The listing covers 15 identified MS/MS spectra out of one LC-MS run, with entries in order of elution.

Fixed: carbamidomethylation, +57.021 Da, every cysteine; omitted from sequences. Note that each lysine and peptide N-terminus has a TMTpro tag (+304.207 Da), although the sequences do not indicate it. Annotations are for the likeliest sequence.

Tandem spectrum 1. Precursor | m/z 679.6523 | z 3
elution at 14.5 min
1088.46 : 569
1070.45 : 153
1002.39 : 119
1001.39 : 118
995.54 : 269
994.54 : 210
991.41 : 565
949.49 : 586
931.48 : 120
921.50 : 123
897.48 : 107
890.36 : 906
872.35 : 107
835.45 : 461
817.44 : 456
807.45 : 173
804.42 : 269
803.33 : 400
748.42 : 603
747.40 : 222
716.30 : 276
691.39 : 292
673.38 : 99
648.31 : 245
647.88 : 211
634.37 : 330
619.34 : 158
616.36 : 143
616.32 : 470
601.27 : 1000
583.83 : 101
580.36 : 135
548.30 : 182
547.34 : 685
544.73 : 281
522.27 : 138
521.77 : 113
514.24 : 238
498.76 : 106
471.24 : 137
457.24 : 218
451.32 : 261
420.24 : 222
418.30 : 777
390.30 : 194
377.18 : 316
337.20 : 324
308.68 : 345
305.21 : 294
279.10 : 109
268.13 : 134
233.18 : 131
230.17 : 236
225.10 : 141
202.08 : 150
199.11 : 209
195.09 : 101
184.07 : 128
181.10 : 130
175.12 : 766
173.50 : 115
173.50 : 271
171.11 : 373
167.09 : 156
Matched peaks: y5 601.27, y8 890.36, b1 418.30, y1 175.12, b2 547.34, b5 748.42, b7 949.49, y10 1088.46, y9 991.41, b6 835.45, b6-18 817.44, y7 803.33, internal PT-28 171.11, b3 634.37, y3 377.18, tag ion 305.21, b4 691.39, y10(2+) 544.73, y6 716.30, y4 514.24, internal PT 199.11, a1 390.30, a6 807.45, y10-18 1070.45, internal SN 202.08, b3-18 616.36, internal SH 225.10, internal PT-18 181.10, internal SN-18 184.07, a7 921.50, b7-18 931.48, y8-18 872.35, b4-18 673.38
Rank 1: LESGGSNPTSSDSHSDR (confident, 99%)
Modifications: only the fixed ones
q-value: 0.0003
Source protein: Protein phosphatase 1 regulatory subunit (Ppp1r12b, A6ICC9)
Probable second peptide in the scan: DQAQGHTPSTEEK, charge 3, m/z 679.36; its peaks: y1 451.32, b2 548.30, y2 580.36, b3 619.34, b4 747.40, b5 804.42, y5 897.48, y6 994.54

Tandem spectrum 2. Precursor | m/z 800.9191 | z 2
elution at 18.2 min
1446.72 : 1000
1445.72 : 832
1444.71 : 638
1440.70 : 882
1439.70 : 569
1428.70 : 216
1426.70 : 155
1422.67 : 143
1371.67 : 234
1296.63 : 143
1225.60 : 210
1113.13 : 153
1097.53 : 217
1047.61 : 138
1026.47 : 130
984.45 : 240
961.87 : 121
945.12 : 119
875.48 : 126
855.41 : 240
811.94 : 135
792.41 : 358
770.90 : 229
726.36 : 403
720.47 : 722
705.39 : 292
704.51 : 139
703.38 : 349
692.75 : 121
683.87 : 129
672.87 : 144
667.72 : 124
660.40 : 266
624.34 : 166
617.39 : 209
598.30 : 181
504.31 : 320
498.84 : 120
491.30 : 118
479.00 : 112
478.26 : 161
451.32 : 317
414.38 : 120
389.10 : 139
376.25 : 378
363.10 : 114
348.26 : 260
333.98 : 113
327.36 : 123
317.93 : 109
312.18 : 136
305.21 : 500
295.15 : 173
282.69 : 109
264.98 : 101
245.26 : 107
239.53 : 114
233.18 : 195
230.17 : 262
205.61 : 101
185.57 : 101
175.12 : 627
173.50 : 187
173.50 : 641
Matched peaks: y1 175.12, tag ion 305.21, y6 726.36, b1 376.25, parent-17(2+) 792.41, b2 504.31, a1 348.26, y8 984.45, y7 855.41, y9 1097.53, y10 1225.60, b3 617.39, y5 598.30, y2-17 295.15, y2 312.18, b5 875.48
Rank 1: AQLEEQASQHR (confident, 99%)
Modifications: only the fixed ones
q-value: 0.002
Source protein: CAP-GLY domain containing linker protein 2 (Clip2, G3V949)

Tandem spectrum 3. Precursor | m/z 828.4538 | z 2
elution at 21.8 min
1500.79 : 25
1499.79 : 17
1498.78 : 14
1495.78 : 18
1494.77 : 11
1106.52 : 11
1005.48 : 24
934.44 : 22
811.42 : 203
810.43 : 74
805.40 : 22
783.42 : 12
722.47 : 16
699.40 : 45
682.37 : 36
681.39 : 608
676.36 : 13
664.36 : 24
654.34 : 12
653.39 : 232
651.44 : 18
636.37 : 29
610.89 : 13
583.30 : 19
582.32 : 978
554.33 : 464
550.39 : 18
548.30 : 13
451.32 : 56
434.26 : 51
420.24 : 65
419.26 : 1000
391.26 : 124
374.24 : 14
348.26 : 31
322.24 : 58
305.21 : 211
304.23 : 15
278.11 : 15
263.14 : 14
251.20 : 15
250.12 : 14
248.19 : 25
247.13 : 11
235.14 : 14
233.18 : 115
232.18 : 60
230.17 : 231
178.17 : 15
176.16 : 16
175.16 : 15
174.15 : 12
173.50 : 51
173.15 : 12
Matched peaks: tag ion 305.21, y1 451.32, b1 434.26, b6 1005.48, b4 805.40, b5 934.44, y3 651.44, y2 550.39, y4 722.47, b3 676.36, b2 548.30, b7 1106.52
Rank 1: ENQEEATVK (probable, 90%)
Modifications: only the fixed ones
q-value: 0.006
Source protein: Histidine-rich calcium binding protein (Hrc, Q80W59)

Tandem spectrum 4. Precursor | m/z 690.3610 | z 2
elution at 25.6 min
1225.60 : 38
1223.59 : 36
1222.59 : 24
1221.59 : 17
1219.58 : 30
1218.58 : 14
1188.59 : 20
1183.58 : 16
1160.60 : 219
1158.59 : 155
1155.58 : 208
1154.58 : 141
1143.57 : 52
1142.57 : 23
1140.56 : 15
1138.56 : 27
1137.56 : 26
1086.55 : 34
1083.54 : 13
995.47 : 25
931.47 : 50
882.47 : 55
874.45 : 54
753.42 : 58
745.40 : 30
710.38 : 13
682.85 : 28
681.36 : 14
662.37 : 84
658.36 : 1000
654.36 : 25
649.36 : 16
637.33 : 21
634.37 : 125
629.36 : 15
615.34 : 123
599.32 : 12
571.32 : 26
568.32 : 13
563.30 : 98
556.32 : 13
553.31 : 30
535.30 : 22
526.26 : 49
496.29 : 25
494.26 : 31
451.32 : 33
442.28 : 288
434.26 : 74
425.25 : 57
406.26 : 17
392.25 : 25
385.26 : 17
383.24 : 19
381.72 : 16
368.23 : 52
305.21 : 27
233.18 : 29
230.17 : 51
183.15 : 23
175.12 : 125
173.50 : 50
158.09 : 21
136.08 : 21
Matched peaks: parent-64(2+) 658.36, y4 442.28, a3 634.37, y1 175.12, b2 563.30, b3 662.37, b1 434.26, y7-64 753.42, y4-17 425.25, y8-64 882.47, b5-64 874.45, y3-17 368.23, b6-64 931.47, b4-64 745.40, y5-18 553.31, tag ion 305.21, y5 571.32, b6 995.47, y6-64 654.36, a2 535.30, y1-17 158.09, y3 385.26, a1 406.26, parent-18(2+) 681.36
Rank 1: EEVM[Oxidation]EGPLR (confident, 99%)
Modifications: oxidation on M4
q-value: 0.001
Source protein: Intercellular adhesion molecule 5 (Icam5, D4A435)

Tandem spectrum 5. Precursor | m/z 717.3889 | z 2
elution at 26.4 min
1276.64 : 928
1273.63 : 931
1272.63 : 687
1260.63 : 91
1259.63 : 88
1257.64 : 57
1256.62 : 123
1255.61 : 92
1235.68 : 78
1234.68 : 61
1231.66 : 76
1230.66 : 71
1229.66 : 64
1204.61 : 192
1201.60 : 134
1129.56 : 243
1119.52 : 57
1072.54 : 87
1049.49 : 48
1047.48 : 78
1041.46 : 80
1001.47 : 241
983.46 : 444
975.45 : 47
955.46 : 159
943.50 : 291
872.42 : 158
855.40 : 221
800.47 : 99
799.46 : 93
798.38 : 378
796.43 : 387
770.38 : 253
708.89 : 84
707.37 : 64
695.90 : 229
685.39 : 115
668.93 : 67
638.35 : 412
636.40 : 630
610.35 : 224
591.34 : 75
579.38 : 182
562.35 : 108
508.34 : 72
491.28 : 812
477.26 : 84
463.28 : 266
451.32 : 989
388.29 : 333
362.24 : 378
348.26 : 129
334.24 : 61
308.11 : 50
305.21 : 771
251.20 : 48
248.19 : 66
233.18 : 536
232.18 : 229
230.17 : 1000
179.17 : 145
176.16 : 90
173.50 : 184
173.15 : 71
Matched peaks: y1 451.32, b2 491.28, tag ion 305.21, y3 636.40, b6 983.46, b3 638.35, y4 796.43, b1 362.24, b4 798.38, y5 943.50, a2 463.28, a4 770.38, a3 610.35, b5 855.40, y2 579.38, a6 955.46, y2-17 562.35, y6 1072.54, a1 334.24
Rank 1: GEFCGQK (confident, 99%)
Modifications: only the fixed ones
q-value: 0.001
Source protein: Choline transporter-like protein 2 (Slc44a2, B4F795)

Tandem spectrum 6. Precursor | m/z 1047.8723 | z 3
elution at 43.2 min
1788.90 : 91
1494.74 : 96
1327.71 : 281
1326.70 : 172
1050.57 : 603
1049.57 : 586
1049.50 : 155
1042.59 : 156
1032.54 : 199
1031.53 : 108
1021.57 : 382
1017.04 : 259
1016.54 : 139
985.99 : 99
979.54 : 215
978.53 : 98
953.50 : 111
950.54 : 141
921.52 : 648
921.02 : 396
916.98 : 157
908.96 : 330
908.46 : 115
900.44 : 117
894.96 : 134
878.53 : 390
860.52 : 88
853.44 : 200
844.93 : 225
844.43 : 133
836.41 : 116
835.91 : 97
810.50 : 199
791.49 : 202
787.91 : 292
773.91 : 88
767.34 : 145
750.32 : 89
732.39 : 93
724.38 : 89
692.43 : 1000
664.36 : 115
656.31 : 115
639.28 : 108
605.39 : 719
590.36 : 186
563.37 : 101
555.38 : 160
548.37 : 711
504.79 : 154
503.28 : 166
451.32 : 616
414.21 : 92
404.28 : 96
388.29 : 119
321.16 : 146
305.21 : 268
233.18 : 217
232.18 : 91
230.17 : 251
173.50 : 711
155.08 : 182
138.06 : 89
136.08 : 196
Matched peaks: y4 692.43, y3 605.39, y2 548.37, y1 451.32, b7 isotope 1050.57, b7 1049.57, y6 878.53, a7 1021.57, tag ion 305.21, b14(2+) isotope 844.93, y5 791.49, b7-17 1032.54, imm Y 136.08, b2 590.36, y10 1326.70, a6 950.54, b14(2+) 844.43, b14-17(2+) isotope 836.41, b15(2+) 908.46, b6 978.53, b14-17(2+) 835.91, y6-18 860.52
Rank 1: REPGYAAPGAGNQNQPGMYSVSGPK (probable, 90%)
Modifications: only the fixed ones
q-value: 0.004
Source protein: Lipoma-preferred partner homolog (Lpp, Q5XI07)

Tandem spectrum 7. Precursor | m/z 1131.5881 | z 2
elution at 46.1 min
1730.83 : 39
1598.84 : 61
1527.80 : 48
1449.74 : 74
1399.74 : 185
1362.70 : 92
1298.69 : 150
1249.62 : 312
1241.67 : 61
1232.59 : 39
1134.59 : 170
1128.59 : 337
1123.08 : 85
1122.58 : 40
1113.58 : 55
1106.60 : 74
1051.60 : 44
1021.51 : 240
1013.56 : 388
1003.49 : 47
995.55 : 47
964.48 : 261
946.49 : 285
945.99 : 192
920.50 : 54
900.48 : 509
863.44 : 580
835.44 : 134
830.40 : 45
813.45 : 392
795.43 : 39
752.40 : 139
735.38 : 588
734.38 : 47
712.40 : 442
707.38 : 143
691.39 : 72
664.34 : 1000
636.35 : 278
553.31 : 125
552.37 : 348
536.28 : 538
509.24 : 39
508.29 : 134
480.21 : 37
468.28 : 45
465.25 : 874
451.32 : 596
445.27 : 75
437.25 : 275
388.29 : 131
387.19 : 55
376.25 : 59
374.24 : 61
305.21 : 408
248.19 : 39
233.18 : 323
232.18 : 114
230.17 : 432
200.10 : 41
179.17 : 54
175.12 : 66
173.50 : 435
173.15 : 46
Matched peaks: b3 664.34, b1 465.25, y1 451.32, b4 735.38, b5 863.44, b2 536.28, y5 900.48, y3 712.40, tag ion 305.21, y4 813.45, y6 1013.56, y2 552.37, y7 1128.59, b9 1249.62, a3 636.35, a1 437.25, b6 964.48, b7 1021.51, y10 1399.74, b8 1134.59, y9 1298.69, a4 707.38, a5 835.44, a2 508.29, b10 1362.70, parent-17(2+) 1123.08, b11 1449.74, a8 1106.60, y8 1241.67, y12 1598.84, internal TGID 387.19, y11 1527.80, b7-18 1003.49, y6-18 995.55, internal AQ 200.10, parent-18(2+) 1122.58, y4-18 795.43, b9-17 1232.59
Rank 1: CAQAQTGIDLSTCTK (confident, 99%)
Modifications: only the fixed ones
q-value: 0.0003
Source protein: Cell cycle and apoptosis regulator 2 (Ccar2, F1LM55)

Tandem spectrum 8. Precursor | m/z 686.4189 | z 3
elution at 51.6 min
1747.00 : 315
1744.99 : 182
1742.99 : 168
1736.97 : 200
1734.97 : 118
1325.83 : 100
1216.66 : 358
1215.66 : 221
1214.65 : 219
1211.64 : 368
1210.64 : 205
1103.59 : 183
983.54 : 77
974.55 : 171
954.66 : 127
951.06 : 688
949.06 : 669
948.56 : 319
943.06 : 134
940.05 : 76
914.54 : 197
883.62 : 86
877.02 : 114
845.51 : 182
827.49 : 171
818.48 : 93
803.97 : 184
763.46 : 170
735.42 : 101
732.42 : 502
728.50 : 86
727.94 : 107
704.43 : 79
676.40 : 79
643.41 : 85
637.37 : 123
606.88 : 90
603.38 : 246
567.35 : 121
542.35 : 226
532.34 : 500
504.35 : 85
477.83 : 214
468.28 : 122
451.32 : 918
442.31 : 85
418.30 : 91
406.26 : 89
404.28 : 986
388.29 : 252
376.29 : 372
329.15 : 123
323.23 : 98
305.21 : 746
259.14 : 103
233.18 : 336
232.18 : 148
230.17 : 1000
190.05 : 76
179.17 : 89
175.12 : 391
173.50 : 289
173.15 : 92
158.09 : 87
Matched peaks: b1 404.28, y1 451.32, tag ion 305.21, b4 732.42, b2 532.34, a1 376.29, b3 603.38, y4(2+) 542.35, y3(2+) 477.83, b9(2+) 803.97, b7 1103.59, b5 845.51, y9(2+) 827.49, b6 974.55, y8(2+) 763.46, y3 954.66, internal QAE 329.15, y7(2+) 727.94, y6 1325.83, y9-18(2+) 818.48, y5(2+) 606.88, y2 883.62, a2 504.35, y2(2+) 442.31, a4 704.43
Rank 1: VQAELEEAKK (confident, 99%)
Modifications: only the fixed ones
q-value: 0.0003
Source protein: Lamin B2 (Lmnb2, D3ZLC1)

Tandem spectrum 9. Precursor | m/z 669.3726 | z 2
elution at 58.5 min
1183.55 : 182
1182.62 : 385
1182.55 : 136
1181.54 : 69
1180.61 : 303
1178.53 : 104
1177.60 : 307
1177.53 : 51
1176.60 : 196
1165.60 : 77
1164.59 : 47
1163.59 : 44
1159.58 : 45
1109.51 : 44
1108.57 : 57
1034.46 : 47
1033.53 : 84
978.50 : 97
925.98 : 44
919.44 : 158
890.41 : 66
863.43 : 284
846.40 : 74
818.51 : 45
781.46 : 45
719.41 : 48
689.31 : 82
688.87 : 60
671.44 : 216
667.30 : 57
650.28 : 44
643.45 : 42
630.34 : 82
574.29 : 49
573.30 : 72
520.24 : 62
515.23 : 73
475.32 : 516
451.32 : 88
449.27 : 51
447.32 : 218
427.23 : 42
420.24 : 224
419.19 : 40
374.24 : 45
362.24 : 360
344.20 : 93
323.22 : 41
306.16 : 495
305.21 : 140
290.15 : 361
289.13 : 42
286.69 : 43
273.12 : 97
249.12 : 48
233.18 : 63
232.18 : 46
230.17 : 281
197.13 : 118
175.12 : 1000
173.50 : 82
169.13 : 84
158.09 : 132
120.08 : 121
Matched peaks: y1 175.12, b2 475.32, y2 290.15, b1 362.24, y7 863.43, a2 447.32, b4 671.44, tag ion 305.21, y1-17 158.09, imm F 120.08, internal PV 197.13, y2-17 273.12, internal PVF 344.20, internal PV-28 169.13, internal PVFTED 689.31, y7-17 846.40, y4 520.24, y5 667.30, internal PVFTE 574.29, internal FT 249.12, b5 818.51, y5-17 650.28, a4 643.45, y3 419.19
Rank 1: GIPVFTEDR (confident, 99%)
Modifications: only the fixed ones
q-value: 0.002
Source protein: Plexin-A4 (Plxna4, D3ZES7)

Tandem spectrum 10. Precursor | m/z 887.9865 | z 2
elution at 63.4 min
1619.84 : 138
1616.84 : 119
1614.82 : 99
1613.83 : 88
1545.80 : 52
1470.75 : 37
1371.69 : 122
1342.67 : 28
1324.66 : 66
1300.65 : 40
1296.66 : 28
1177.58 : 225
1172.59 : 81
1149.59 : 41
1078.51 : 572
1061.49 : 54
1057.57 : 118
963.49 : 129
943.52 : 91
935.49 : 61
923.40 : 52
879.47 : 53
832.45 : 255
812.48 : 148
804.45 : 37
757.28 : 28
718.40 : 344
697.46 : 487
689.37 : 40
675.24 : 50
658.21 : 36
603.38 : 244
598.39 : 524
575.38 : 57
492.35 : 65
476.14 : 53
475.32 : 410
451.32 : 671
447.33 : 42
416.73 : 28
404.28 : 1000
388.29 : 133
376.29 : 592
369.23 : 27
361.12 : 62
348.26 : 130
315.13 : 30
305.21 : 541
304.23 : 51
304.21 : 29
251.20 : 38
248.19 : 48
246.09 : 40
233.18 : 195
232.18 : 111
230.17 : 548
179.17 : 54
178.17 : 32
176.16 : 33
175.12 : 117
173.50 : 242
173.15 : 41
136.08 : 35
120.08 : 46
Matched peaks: b1 404.28, y1 451.32, a1 376.29, b7 1078.51, tag ion 305.21, y2 598.39, y3 697.46, b2 475.32, b4 718.40, b5 832.45, b3 603.38, b8 1177.58, y4 812.48, b6 963.49, y9 1371.69, y6 1057.57, y5 943.52, y7 1172.59, b9 1324.66, internal DNM 361.12, a6 935.49, a3 575.38, b7-17 1061.49, parent-17(2+) 879.47, internal DNMD 476.14, imm F 120.08, a2 447.33, a8 1149.59, y8 1300.65, internal NM 246.09, a5 804.45, internal AQD 315.13, a9 1296.66
Rank 1: VAQDNMDVFK (confident, 99%)
Modifications: only the fixed ones
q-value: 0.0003
Source protein: Catenin alpha-2 (Ctnna2, A0ABK0LFY4)

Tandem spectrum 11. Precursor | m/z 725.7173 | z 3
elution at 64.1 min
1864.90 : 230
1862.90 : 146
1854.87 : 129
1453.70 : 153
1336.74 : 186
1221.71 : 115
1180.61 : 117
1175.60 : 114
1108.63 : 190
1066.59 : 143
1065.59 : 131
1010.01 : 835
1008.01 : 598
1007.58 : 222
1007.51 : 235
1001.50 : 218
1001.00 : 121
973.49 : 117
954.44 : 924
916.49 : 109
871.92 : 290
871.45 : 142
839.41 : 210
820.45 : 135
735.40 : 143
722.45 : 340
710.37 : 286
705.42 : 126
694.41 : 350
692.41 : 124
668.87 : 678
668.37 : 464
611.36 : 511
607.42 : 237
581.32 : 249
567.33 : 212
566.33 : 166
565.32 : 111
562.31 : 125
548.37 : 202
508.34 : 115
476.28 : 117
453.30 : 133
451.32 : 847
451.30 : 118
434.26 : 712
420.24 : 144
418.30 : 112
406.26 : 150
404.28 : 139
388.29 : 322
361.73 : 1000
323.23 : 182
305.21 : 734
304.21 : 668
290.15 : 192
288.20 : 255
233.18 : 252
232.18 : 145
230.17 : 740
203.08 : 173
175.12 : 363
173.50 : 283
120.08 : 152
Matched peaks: y3(2+) 361.73, b5 954.44, y1 451.32, tag ion 305.21, b1 434.26, y9(2+) 668.87, y2(2+) 304.21, y8(2+) 611.36, y3 722.45, b3 710.37, b2 581.32, y2 607.42, y6 1007.58, b4 839.41, y7 1108.63, y9 1336.74, b10 1453.70, imm F 120.08, a1 406.26, y12(2+) 871.45, y4-17 820.45, y3-17 705.42, y8 1221.71
Rank 1: EFEEDLTGIDDRK (confident, 99%)
Modifications: only the fixed ones
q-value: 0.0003
Source protein: Retinol-binding protein 1 (Rbp1, P02696)

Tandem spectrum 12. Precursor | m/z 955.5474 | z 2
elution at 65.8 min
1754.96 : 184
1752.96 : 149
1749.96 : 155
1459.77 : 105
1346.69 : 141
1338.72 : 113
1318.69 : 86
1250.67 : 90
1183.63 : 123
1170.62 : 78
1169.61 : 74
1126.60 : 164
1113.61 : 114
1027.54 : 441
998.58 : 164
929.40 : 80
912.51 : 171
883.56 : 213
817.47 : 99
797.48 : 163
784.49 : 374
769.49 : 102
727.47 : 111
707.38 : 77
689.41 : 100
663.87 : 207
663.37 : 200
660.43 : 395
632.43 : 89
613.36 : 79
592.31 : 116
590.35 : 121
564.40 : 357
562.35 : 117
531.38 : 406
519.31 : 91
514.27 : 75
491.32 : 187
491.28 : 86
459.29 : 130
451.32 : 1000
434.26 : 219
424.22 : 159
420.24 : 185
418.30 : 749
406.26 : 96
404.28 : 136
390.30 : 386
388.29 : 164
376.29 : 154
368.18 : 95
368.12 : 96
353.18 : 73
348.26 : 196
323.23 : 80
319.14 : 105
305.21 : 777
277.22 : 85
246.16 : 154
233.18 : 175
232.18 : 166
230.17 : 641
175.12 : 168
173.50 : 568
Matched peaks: y1 451.32, tag ion 305.21, b1 418.30, b6 1027.54, b2 531.38, b3 660.43, a1 390.30, y4 784.49, y2 564.40, y5 883.56, b5 912.51, b7 1126.60, y6 998.58, b4 797.48, b9 1346.69, b8 1183.63, b8(2+) 592.31, y7 1113.61, y3 727.47, b10 1459.77, a4 769.49, internal HDD 368.12, y8 1250.67, a3 632.43, y6-17(2+) 491.28, a9 1318.69, b6(2+) 514.27
Rank 1: ILEHDDVGYLK (confident, 99%)
Modifications: only the fixed ones
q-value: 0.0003
Source protein: Ganglioside-induced differentiation-associated protein 1-like 1 (Gdap1l1, B4F774)

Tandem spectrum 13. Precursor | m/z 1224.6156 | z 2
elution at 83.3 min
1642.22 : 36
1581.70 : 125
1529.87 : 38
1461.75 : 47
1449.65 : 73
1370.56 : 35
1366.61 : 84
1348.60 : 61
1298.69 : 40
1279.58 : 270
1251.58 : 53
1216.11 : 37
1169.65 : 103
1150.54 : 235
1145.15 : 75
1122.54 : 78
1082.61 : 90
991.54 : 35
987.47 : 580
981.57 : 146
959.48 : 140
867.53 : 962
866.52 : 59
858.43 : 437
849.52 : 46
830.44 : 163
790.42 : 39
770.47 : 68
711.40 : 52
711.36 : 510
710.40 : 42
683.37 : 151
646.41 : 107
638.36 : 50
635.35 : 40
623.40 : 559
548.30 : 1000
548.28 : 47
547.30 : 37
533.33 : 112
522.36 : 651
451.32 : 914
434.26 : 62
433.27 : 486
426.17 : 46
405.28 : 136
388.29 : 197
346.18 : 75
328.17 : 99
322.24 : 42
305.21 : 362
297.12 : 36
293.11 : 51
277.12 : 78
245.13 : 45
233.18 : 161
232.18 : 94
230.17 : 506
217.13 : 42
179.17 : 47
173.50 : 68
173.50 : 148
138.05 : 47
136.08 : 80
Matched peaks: b2 548.30, y5 867.53, y1 451.32, y2 522.36, b5 987.47, y3 623.40, b3 711.36, b1 433.27, b4 858.43, tag ion 305.21, b7 1279.58, b6 1150.54, a4 830.44, a3 683.37, y6 981.57, a5 959.48, a1 405.28, b10 1581.70, y8 1169.65, internal PFT-18 328.17, y7 1082.61, b8 1366.61, imm Y 136.08, a6 1122.54, internal FE 277.12, internal PFT 346.18, b9-18 1449.65, y4 770.47, b8-18 1348.60, a7 1251.58, internal EY 293.11, y10 1461.75, internal DYF 426.17, y5-18 849.52, internal PF 245.13, internal PF-28 217.13, y9 1298.69, parent-17(2+) 1216.11
Rank 1: QDYFEYESTNPFTAK (confident, 99%)
Modifications: only the fixed ones
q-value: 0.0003

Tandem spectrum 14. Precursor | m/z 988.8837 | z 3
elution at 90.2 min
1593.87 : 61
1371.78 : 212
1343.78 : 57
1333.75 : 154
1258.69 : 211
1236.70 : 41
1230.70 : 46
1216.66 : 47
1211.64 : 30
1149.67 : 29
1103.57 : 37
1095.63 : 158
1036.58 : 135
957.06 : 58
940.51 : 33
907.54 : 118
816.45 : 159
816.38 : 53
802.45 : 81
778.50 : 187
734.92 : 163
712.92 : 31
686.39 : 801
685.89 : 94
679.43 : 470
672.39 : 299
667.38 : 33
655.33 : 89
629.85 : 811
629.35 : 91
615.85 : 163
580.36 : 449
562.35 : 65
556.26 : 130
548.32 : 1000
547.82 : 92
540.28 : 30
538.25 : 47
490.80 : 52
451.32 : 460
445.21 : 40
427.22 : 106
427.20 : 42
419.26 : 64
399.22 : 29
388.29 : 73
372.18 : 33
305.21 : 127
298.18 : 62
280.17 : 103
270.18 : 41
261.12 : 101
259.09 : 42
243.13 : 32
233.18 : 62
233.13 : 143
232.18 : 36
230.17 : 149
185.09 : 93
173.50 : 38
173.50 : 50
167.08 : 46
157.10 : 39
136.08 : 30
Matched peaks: b4(2+) 548.32, b5(2+) 629.85, b6(2+) 686.39, y3 679.43, y1 451.32, y2 580.36, b6 1371.78, b5 1258.69, y4 778.50, b7(2+) 734.92, b8(2+) 816.45, b4 1095.63, y9 1333.75, internal PY-28 233.13, y6 1036.58, internal PSIEE 556.26, tag ion 305.21, y5 907.54, internal PSIE 427.22, internal PSI-18 280.17, internal PY 261.12, internal PS 185.09, internal PSIEEV 655.33, y2-18 562.35, b1 419.26, internal PSI 298.18, y11 1593.87, a6 1343.78, b3(2+) 490.80, internal PS-18 167.08, a5 1230.70, internal EE 259.09, y8 1236.70, internal PYPS 445.21, internal PS-28 157.10, y9(2+) 667.38, internal IEE 372.18, internal IE 243.13, imm Y 136.08, y7 1149.67
Rank 1: NKEDYIPYPSIEEVVEK (confident, 99%)
Modifications: only the fixed ones
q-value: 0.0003
Source protein: RAP1 GTPase activating protein 2 (Rap1gap2, A0A8I6AMZ1)

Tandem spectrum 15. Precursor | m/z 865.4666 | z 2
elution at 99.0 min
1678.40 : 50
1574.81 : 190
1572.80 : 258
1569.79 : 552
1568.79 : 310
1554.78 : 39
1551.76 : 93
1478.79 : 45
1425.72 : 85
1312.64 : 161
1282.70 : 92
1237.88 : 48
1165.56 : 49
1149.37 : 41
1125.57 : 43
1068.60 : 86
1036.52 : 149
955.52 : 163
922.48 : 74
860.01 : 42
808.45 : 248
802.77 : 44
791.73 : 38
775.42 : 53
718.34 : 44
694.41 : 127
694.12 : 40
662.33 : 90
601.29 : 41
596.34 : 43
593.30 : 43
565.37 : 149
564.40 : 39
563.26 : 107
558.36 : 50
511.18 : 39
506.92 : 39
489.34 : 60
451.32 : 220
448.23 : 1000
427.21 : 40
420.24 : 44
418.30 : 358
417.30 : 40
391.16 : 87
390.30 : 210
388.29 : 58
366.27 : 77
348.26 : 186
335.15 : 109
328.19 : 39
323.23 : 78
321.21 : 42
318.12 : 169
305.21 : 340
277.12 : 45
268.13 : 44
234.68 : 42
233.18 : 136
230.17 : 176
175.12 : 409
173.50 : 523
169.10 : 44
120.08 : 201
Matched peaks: y3 448.23, y1 175.12, b1 418.30, tag ion 305.21, b4 808.45, a1 390.30, imm F 120.08, y2-17 318.12, b5 955.52, y10 1312.64, y8 1036.52, b2 565.37, b3 694.41, y2 335.15, y4 563.26, b8 1282.70, y5 662.33, internal FEN 391.16, b6 1068.60, y7 922.48, y6 775.42, y9 1165.56, internal FE 277.12, internal LVD 328.19
Rank 1: LFENFLVDICR (confident, 99%)
Modifications: only the fixed ones
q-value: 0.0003
Source protein: Inositol 1,4,5-trisphosphate-gated calcium channel ITPR1 (Itpr1, P29994)

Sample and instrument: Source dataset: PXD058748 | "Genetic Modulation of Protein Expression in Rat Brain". The sample material stems from Rattus norvegicus. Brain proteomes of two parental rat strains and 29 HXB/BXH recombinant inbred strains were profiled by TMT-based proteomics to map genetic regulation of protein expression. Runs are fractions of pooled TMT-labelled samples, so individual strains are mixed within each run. enzyme=trypsin. Instrument: Orbitrap Fusion, HCD.